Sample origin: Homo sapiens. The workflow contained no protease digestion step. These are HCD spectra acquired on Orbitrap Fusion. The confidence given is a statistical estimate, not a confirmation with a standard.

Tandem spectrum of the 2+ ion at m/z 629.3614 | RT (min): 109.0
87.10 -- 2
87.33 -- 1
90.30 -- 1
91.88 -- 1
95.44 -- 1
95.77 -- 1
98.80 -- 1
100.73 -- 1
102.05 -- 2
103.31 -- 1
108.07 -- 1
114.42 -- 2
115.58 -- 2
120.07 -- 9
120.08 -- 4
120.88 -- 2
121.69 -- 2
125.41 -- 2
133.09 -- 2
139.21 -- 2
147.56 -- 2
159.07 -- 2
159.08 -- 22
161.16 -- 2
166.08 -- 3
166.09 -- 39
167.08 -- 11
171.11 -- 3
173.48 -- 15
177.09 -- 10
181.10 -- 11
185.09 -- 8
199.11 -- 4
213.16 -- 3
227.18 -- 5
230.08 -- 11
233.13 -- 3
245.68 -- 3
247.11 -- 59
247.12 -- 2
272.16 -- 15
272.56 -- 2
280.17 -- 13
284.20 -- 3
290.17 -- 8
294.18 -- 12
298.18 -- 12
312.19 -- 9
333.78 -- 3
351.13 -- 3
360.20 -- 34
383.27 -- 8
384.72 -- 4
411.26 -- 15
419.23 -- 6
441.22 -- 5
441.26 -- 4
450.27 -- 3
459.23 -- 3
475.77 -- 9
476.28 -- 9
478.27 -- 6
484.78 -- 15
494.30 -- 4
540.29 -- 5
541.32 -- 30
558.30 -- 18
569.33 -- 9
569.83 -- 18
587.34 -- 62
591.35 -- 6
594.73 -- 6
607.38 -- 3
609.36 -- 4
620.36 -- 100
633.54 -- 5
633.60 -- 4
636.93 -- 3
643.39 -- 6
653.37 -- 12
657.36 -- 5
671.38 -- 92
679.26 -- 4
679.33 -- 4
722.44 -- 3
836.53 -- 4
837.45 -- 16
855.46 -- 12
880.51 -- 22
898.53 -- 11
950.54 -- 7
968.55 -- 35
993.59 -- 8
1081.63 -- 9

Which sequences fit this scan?
VM(ox)IPTLPSILGT 99%

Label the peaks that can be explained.
120.07 is y1 | 177.09 is y2 | 290.17 is y3 | 587.34 is y6 | 898.53 is y9 | 247.11 is b2 | 360.20 is b3 | 558.30 is b5 | 671.38 is b6 | 855.46 is b8 | 968.55 is b9 | 1081.63 is b10 | 102.05 is y1-H2O | 159.08 is y2-H2O | 272.16 is y3-H2O | 569.33 is y6-H2O | 880.51 is y9-H2O | 993.59 is y10-H2O | 494.30 is b5-CH4SO | 540.29 is b5-H2O | 607.38 is b6-CH4SO | 653.37 is b6-H2O | 837.45 is b8-H2O | 950.54 is b9-H2O | 643.39 is a6 | 620.36 is p-H2O 2+ | 167.08 is int. PS-H2O | 171.11 is int. LG | 181.10 is int. PT-H2O | 185.09 is int. PS | 199.11 is int. PT | 227.18 is int. IL | 280.17 is int. LPS-H2O | 284.20 is int. ILG | 294.18 is int. IPT-H2O | 298.18 is int. LPS | 312.19 is int. IPT | 411.26 is int. LPSI | 459.23 is int. M(ox)IPT | 609.36 is int. PTLPSI

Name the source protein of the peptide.
Serine/threonine-protein kinase ATR (ATR, Q13535), residues 2265 to 2276.

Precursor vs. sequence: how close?
m/z calculated: 629.3598. Resulting error: +2.6 ppm.